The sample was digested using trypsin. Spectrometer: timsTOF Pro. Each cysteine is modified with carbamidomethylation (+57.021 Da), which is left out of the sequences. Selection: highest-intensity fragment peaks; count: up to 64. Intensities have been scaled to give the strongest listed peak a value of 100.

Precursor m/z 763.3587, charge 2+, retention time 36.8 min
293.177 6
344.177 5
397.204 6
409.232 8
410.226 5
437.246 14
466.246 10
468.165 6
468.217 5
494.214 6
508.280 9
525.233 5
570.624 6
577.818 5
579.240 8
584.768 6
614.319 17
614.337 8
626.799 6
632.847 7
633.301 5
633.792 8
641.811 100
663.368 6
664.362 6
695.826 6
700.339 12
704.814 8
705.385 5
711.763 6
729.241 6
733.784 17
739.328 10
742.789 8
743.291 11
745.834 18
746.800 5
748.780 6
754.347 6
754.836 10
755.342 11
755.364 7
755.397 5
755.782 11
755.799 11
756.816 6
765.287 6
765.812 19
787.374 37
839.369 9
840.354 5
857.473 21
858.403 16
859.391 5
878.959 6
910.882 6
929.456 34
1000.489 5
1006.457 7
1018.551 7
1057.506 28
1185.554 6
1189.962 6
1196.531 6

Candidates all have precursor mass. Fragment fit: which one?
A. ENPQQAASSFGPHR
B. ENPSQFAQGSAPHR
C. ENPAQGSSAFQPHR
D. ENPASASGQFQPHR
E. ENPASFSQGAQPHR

Choice A, ENPQQAASSFGPHR. Matched b and y fragment ions: 8 for A, 3 for B, 5 for C, 3 for D and 4 for E.

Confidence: very likely
Fragment annotation: 466.246 [y(4)], 468.217 [NPQQ internal], 579.240 [b(5)-H2O], 584.768 [y(11)-NH3²⁺], 633.301 [y(12)-NH3²⁺], 641.811 [y(12)²⁺], 700.339 [y(6)], 739.328 [b(7)], 754.347 [precursor-H2O²⁺], 754.836 [precursor-NH3²⁺], 755.342 [precursor-NH3²⁺ 13C], 787.374 [y(7)], 858.403 [y(8)], 929.456 [y(9)], 1057.506 [y(10)], 1185.554 [y(11)], 1196.531 [b(12)-H2O]